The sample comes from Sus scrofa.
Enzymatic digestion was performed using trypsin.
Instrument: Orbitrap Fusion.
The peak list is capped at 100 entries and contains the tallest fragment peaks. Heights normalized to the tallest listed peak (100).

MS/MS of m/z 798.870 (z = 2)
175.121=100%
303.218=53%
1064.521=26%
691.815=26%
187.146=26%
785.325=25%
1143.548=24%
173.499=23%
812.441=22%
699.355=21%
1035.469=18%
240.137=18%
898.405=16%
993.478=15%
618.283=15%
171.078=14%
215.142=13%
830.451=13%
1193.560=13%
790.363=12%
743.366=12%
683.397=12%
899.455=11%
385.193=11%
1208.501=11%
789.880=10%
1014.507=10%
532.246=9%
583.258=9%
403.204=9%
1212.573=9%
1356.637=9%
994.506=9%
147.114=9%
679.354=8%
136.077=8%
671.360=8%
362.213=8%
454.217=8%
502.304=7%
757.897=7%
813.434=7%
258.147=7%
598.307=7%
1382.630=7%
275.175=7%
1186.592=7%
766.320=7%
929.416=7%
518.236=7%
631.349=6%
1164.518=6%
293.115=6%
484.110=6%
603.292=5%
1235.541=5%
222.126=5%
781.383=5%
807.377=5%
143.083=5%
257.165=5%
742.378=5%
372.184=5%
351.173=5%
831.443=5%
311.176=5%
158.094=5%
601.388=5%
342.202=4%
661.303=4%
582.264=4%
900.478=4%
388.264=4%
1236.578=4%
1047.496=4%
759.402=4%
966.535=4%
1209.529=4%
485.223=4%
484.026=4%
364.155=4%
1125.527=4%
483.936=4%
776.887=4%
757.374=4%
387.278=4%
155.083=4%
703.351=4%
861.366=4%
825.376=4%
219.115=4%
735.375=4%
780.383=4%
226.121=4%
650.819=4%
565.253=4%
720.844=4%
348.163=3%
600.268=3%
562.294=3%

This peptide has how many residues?
13 amino acid residues.

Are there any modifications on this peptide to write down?
Yes, the peptide has trioxidation on C11.

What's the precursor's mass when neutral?
That works out to 1595.725 Da: (m/z − 1.00728) × 2.

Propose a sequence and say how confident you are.
#1 TIFAEHISDEC[+47.9847]KR (0.90)

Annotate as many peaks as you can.
175.121 [y1 +R] | 303.218 [y2 +K] | 454.217 [y3 +C[+47.9847]] | 583.258 [y4 +E] | 785.325 [y6 +SD] | 898.405 [y7 +I] | 1035.469 [y8 +H] | 518.236 [y8++] | 1164.518 [y9 +E] | 1235.541 [y10 +A] | 618.283 [y10++] | 1382.630 [y11 +F] | 691.815 [y11++] | 215.142 [b2 +TI] | 362.213 [b3 +F] | 562.294 [b5 +AE] | 699.355 [b6 +H] | 812.441 [b7 +I] | 1014.507 [b9 +SD] | 1143.548 [b10 +E] | 158.094 [y1-NH3] | 565.253 [y4-H2O] | 1125.527 [b10-H2O] | 187.146 [a2] | 671.360 [a6] | 789.880 [precursor-H2O++] | 790.363 [precursor-NH3++] | 219.115 [internal FA] | 348.163 [internal FAE] | 485.223 [internal FAEH]